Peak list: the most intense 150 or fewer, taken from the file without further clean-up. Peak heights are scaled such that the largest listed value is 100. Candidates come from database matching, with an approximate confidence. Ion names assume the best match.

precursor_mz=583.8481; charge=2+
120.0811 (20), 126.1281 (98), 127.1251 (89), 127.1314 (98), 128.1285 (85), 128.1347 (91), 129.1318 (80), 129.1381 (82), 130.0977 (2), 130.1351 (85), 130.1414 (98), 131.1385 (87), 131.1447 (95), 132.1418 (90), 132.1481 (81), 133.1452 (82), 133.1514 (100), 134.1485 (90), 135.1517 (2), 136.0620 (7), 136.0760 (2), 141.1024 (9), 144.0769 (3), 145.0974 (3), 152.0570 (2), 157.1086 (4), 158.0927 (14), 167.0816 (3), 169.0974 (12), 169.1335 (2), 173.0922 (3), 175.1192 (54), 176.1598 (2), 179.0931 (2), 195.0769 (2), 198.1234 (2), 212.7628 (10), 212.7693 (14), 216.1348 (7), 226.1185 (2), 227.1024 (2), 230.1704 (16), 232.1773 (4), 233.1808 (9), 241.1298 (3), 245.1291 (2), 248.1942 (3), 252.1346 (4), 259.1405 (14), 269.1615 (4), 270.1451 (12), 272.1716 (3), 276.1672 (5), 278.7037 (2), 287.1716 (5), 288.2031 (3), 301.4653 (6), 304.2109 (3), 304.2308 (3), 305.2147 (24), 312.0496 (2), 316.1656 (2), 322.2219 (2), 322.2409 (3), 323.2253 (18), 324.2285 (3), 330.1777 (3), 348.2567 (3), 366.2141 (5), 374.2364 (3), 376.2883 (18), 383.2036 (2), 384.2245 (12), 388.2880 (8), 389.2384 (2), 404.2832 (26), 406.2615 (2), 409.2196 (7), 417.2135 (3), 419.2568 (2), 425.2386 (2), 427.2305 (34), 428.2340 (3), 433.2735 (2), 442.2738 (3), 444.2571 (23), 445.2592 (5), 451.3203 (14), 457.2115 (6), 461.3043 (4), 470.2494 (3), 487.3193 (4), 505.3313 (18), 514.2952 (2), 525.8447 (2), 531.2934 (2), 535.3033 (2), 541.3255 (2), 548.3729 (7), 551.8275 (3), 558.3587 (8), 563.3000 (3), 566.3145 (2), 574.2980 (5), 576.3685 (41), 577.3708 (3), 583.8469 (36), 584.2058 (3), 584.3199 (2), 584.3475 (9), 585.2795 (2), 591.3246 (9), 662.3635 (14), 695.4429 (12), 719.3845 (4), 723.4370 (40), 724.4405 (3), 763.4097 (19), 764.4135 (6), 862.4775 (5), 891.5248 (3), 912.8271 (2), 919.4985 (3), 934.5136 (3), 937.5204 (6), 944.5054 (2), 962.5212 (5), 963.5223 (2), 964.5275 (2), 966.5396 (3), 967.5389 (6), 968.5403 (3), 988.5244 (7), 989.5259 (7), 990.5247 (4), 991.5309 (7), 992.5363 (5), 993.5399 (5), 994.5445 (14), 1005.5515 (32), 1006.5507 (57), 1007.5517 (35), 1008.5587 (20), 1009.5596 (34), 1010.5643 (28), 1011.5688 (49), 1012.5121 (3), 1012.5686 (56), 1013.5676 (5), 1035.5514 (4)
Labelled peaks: 175.1192 y1 +R, 276.1672 y2 +T, 444.2571 y4 +PA, 591.3246 y5 +F, 662.3635 y6 +A, 763.4097 y7 +T, 404.2832 b1 +[+304.2071]-V, 505.3313 b2 +T, 576.3685 b3 +A, 723.4370 b4 +F, 891.5248 b6 +PA, 157.1086 y1-H2O, 158.0927 y1-NH3, 259.1405 y2-NH3, 330.1777 y3-NH3, 427.2305 y4-NH3, 574.2980 y5-NH3, 487.3193 b2-H2O, 558.3587 b3-H2O, 376.2883 a1, 548.3729 a3, 695.4429 a4, 583.8469 precursor++, 252.1346 int. PAT-H2O, 270.1451 int. PAT, 316.1656 int. AFP, 417.2135 int. TAFP, 120.0811 imm F, 305.2147 tag ion, 126.1281 reporter ion, 127.1251 reporter ion, 127.1314 reporter ion, 128.1285 reporter ion, 128.1347 reporter ion, 129.1318 reporter ion, 129.1381 reporter ion, 130.1351 reporter ion, 130.1414 reporter ion, 131.1385 reporter ion, 131.1447 reporter ion, 132.1418 reporter ion, 132.1481 reporter ion, 133.1452 reporter ion, 133.1514 reporter ion, 134.1485 reporter ion, 135.1517 reporter ion, 428.2340 y4-NH3 M+1, 445.2592 y4 M+1, 577.3708 b3 M+1, 584.3475 precursor++ M+1, 724.4405 b4 M+1, 764.4135 y7 M+1
Candidates:
1) [+304.2071]-VTAFPATR [0.99]
Mods: a TMTpro tag on the N-terminus; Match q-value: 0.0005; Source protein: ER membrane protein complex subunit 1 (Emc1, Q8C7X2); Position in protein: 653-660; Organism: Mus musculus

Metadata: Derived from Mus musculus. Sample conditions: run type: fraction series; material: leukemia cells from xenograft; health: CRLF2-rearranged Ph-like B-cell acute lymphoblastic leukemia; treatment: ruxolitinib in vivo; extract: TiO2 phosphopeptide enrichment; mixed channels: ruxolitinib 0, 3, 7, 28, 56 days in two xenograft models; fraction: 4. Digestion of the proteins employed trypsin. Tandem mass spectra were obtained on Q Exactive HF by means of HCD fragmentation.